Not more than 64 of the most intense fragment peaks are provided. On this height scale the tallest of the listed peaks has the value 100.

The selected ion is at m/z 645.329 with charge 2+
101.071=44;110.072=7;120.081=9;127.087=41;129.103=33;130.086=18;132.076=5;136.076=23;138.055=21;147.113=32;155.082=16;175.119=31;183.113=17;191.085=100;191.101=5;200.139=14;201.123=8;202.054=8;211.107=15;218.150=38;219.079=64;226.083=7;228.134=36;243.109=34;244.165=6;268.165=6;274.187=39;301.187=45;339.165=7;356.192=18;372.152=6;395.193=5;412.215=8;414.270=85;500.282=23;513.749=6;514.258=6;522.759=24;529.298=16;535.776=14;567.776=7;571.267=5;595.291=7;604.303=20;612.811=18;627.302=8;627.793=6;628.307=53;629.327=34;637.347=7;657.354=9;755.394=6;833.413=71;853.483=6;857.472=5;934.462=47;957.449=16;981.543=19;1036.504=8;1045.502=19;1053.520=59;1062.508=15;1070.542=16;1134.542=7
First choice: LNQTGFEAQGPK
Est. probability: 0.99
Modifications: none | Monoisotopic mass: 1288.6412 Da | Share of listed intensity explained: 36% | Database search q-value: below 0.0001 | Source protein: Endoglucanase (CCNA_02310, A0A0H3C8R3) | Species: Caulobacter vibrioides
Peak identities:
- 147.113: y(1) +K
- 244.165: y(2) +P
- 301.187: y(3) +G
- 500.282: y(5) +AQ
- 629.327: y(6) +E
- 833.413: y(8) +GF
- 934.462: y(9) +T
- 228.134: b(2) +LN
- 356.192: b(3) +Q
- 514.258: b(5) +TG
- 129.103: y(1)-H2O
- 130.086: y(1)-NH3
- 412.215: y(4)-NH3
- 1045.502: y(10)-NH3
- 522.759: y(10)-H2O++
- 211.107: b(2)-NH3
- 339.165: b(3)-NH3
- 200.139: a(2)
- 101.071: Imm-Q
- 120.081: Imm-F

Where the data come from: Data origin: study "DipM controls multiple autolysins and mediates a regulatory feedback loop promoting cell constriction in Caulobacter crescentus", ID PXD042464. Material from Caulobacter vibrioides was analysed. Experimental condition: strain: NA1000 derivative; material: cells; extract: anti-FLAG co-immunoprecipitation after formaldehyde crosslinking. The proteins were cleaved with trypsin. The instrument was Q Exactive Plus, and the fragmentation method was HCD.